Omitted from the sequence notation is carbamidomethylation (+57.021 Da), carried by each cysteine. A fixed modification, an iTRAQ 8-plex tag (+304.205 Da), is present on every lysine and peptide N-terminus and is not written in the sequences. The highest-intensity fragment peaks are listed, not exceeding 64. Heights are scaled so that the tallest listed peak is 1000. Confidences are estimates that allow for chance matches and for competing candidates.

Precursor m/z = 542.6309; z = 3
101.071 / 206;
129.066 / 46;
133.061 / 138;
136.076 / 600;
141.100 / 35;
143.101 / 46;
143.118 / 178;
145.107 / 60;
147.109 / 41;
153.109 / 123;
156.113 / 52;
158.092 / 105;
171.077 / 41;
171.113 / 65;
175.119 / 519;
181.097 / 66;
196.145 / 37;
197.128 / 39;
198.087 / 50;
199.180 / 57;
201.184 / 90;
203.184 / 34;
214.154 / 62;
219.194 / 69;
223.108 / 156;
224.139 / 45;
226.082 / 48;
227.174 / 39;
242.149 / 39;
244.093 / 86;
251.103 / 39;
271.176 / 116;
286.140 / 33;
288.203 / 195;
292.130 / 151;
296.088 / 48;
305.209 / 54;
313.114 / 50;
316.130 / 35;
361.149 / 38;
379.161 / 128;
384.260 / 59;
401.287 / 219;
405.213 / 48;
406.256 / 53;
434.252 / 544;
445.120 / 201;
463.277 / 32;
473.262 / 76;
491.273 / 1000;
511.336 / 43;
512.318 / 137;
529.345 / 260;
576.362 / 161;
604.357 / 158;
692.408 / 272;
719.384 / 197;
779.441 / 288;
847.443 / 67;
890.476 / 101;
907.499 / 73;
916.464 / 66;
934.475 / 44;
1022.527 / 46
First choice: EGIDQSYQLLR (99%)
Monoisotopic mass: 1624.8727 Da
Precursor error: -1.1 ppm
Matched intensity: 83%
Bond coverage: 10 of 10
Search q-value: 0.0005
From protein: F-box only protein 21 (Predicted) (Fbxo21, A6J1M6)
Explained peaks: 175.119 -> y1 +R, 288.203 -> y2 +L, 401.287 -> y3 +L, 529.345 -> y4 +Q, 692.408 -> y5 +Y, 779.441 -> y6 +S, 907.499 -> y7 +Q, 1022.527 -> y8 +D, 434.252 -> b1 +E, 491.273 -> b2 +G, 604.357 -> b3 +I, 719.384 -> b4 +D, 847.443 -> b5 +Q, 934.475 -> b6 +S, 158.092 -> y1-NH3, 271.176 -> y2-NH3, 384.260 -> y3-NH3, 511.336 -> y4-H2O, 512.318 -> y4-NH3, 890.476 -> y7-NH3, 473.262 -> b2-H2O, 916.464 -> b6-H2O, 406.256 -> a1, 463.277 -> a2, 576.362 -> a3, 143.118 -> int GI-CO, 171.113 -> int GI, 199.180 -> int LL-CO, 214.154 -> int QL-CO, 223.108 -> int SY-CO, 227.174 -> int LL, 242.149 -> int QL, 244.093 -> int DQ, 251.103 -> int SY, 286.140 -> int GID, 292.130 -> int YQ, 361.149 -> int QSY-H2O, 379.161 -> int QSY, 405.213 -> int YQL, 101.071 -> imm. Q, 136.076 -> imm. Y, 305.209 -> cleaved tag

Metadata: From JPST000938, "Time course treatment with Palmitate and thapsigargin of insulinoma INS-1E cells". Sampled organism(s): Rattus rattus. Sample conditions: material: INS-1E insulinoma cells; strain: INS-1E. enzyme=trypsin. The spectra come from LTQ Orbitrap Velos, and fragmentation was by HCD.